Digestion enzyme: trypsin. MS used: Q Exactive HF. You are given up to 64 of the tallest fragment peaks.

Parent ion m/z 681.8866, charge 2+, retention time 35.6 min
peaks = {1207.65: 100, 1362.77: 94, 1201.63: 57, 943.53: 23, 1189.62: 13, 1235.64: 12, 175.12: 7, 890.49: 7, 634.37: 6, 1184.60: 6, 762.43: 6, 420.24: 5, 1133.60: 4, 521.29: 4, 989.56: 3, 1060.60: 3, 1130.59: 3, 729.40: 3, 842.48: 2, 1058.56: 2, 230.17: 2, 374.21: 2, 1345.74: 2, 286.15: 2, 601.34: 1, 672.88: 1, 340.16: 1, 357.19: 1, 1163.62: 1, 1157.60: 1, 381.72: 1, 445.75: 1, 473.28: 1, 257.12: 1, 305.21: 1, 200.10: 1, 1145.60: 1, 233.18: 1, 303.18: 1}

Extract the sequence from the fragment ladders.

Precursor m/z = 681.8866, charge = 2+, neutral mass = 1361.759 Da.

y series, C-terminal end first, starting from the mass of water plus a proton (19.018):
y1 175.12: +156.10 = R
y2 303.18: +128.06 = Q
y3 374.21: +71.03 = A
y4 473.28: +99.07 = V
y5 601.34: +128.06 = Q
y6 729.40: +128.06 = Q
y7 842.48: +113.08 = L/I
y8 943.53: +101.05 = T
Gap between the last y ion and the whole peptide (MH+): 419.24 = D with the terminal +304.21

Reading the b ions from the N-terminus, with a proton (1.007) as the start:
b1 420.24: +419.23 = D with the terminal +304.21
b2 521.29: +101.05 = T
b3 634.37: +113.08 = L/I
b4 762.43: +128.06 = Q
b5 890.49: +128.06 = Q
b6 989.56: +99.07 = V
b7 1060.60: +71.04 = A
Delta (MH+ - H2O - last b): 284.16 = tentatively Q + R, order unknown

So the match is [+304.2071]-DTIQQVAQR, and its mass works out to 1361.759 Da. The mass differences alone cannot distinguish L from I.

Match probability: 0.99
Interpreted peaks: 175.12 -> y1 +R, 303.18 -> y2 +Q, 374.21 -> y3 +A, 473.28 -> y4 +V, 601.34 -> y5 +Q, 729.40 -> y6 +Q, 842.48 -> y7 +I, 943.53 -> y8 +T, 420.24 -> b1 +[+304.2071]-D, 521.29 -> b2 +T, 634.37 -> b3 +I, 762.43 -> b4 +Q, 890.49 -> b5 +Q, 989.56 -> b6 +V, 1060.60 -> b7 +A, 286.15 -> y2-NH3, 357.19 -> y3-NH3, 672.88 -> precursor-H2O(2+), 1362.77 -> precursor, 305.21 -> whole tag